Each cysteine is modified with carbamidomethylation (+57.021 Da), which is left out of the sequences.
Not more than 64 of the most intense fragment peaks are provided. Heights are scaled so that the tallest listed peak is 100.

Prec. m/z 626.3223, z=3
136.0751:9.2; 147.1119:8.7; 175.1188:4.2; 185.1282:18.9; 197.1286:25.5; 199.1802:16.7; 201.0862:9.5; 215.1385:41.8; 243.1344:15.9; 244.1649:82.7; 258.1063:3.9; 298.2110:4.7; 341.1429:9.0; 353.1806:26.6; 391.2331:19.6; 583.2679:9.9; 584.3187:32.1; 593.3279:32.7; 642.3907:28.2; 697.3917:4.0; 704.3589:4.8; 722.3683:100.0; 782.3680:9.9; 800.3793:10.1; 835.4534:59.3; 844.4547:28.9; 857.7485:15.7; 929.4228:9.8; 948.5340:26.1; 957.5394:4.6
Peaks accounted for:
147.1119: y(1)
201.0862: AE internal
215.1385: a(2)
243.1344: b(2)
244.1649: y(2)
258.1063: QE internal
353.1806: b(3)-H2O
391.2331: y(3)
583.2679: b(5)-H2O
593.3279: y(5)
704.3589: y(6)-H2O
722.3683: y(6)
782.3680: b(7)-H2O
800.3793: b(7)
835.4534: y(7)
929.4228: b(8)
948.5340: y(8)
Proposed peptides:
  EIQETQAELIETTFPK (99%)
Modified residues: none
Calculated mass: 1875.9466 Da
Error: -0.8 ppm
Explained intensity: 70%
Bonds covered: 9 of 15
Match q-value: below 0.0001
Taxon: Pseudomonas putida
Neutral mass: 1875.945 Da
Residues whose order the peaks leave open: E1-I2, Q3-A7

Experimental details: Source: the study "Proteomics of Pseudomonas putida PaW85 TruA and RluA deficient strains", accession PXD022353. Species of origin: Pseudomonas putida KT2440. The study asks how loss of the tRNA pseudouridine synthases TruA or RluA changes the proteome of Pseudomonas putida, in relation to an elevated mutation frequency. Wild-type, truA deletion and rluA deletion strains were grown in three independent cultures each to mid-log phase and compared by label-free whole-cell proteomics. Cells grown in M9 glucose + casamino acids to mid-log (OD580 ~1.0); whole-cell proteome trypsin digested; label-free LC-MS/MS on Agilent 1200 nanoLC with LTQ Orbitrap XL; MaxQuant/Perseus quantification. The proteins had been digested by trypsin. These spectra were measured on LTQ Orbitrap XL.